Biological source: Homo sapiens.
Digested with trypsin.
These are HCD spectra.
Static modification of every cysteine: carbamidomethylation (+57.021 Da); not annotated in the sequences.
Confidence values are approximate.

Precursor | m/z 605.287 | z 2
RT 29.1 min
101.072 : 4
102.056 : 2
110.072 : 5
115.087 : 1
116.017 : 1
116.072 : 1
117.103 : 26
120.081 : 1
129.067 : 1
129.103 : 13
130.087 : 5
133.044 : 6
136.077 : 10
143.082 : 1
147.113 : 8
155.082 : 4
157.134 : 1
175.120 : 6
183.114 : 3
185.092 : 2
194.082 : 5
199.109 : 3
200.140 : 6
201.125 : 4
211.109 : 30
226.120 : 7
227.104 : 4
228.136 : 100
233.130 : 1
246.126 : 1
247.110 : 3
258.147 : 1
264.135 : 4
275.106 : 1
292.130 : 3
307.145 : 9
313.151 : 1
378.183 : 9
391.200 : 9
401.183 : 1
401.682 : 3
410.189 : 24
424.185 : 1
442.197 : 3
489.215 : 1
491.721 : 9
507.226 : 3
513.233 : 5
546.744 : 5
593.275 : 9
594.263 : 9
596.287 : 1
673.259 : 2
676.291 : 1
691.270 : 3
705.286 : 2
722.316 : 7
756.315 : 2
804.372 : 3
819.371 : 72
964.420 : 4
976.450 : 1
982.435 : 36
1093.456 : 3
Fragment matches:
- y1+, 147.11
- y2+, 307.15
- y3+, 378.18
- y4+, 507.23
- y5+, 594.26
- y6+, 722.32
- y7+, 819.37
- y7++, 410.19
- y8+, 982.44
- y8++, 491.72
- b2+, 228.14
- b3+, 391.20
- y1-H2O+, 129.10
- y1-NH3+, 130.09
- y4-H2O+, 489.22
- y6-NH3+, 705.29
- y7-H2O++, 401.18
- y8-H2O+, 964.42
- y9-H2O++, 546.74
- b2-NH3+, 211.11
- a2+, 200.14
- int PQ, 226.12
- int QY-CO, 264.14
- int QY, 292.13
- int PQS, 313.15
- int PQSQ(+0.98), 442.20
- int PQSQ(+0.98)A, 513.23
- imm(Q), 101.07
- imm(C(cam)), 133.04
- imm(Y), 136.08
ID: VQYPQSQ(+0.98)ACK
How sure: 0.95
Lower-ranked matches: VQYPQ(+0.98)SQACK - 0.05
The fragments leave the site open.
Molecular formula: C51H80N14O18S; Bond coverage: 8 of 9; Protein: Cytoplasmic dynein 1 heavy chain 1 (DYNC1H1, Q14204); Position in protein: 625-634; Precursor neutral mass: 1208.559 Da; Order taken from the database: V1-Q2